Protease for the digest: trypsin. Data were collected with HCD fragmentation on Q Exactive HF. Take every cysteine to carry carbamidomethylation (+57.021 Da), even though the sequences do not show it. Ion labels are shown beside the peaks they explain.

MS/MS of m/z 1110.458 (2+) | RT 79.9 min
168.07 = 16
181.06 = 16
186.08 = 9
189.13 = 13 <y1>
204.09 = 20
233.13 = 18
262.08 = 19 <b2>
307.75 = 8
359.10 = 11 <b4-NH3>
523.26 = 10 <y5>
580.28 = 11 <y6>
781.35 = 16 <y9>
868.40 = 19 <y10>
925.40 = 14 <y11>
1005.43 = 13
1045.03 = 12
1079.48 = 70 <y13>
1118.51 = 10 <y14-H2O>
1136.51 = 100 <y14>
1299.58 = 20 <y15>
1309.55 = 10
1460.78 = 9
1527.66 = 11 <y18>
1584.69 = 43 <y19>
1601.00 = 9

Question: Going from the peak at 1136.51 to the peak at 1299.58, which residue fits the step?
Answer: Observed 163.07, residue mass 163.06, matched to tyrosine (Y).

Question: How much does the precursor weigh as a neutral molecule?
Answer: By the relation M = (m/z − 1.00728) × 2, M is 2218.901 Da.

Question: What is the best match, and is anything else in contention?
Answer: NM(+15.99)GGPYGGGNYGPGGSGGSGGYGGR(+14.02), fairly confident, 85%

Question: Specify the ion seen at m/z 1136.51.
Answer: It is y14 at m/z 1136.51: the last 14 residues (GPGGSGGSGGYGGR), charge 1+.

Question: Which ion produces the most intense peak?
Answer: m/z 1136.51 is assigned as y14, that is, the last 14 residues (GPGGSGGSGGYGGR), charge 1+.

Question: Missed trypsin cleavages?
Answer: There are none.

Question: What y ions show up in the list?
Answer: y1, y5, y6, y9, y10, y11, y13, y14, y15, y18 and y19.